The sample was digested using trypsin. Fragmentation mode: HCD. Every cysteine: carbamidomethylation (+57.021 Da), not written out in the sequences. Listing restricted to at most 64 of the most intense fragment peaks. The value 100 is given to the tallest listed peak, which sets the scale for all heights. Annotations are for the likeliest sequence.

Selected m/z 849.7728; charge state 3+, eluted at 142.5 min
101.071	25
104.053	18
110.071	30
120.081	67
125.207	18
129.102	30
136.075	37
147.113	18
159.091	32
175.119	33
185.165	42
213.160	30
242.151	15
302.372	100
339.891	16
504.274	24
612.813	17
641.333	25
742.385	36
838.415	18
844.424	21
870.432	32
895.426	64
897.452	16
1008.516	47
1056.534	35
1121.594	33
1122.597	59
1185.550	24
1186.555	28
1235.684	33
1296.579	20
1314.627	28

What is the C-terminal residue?
That is arginine (R).

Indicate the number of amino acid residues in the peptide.
20 amino acid residues.

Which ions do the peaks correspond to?
m/z 175.119: y1 +R
m/z 504.274: y4 +SLE
m/z 641.333: y5 +H
m/z 742.385: y6 +T
m/z 870.432: y7 +Q
m/z 1056.534: y8 +W
m/z 1185.550: y9 +E
m/z 895.426: b7
m/z 1008.516: b8 +L
m/z 1121.594: b9 +L
m/z 1122.597: b18 2+
m/z 1296.579: y10-NH3
m/z 242.151: LQ internal
m/z 101.071: imm Q
m/z 110.071: imm H
m/z 120.081: imm F
m/z 159.091: imm W
m/z 1186.555: y9 iso1

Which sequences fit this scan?
#1 RSFEFLDLLLQEWQTHSLER (99%)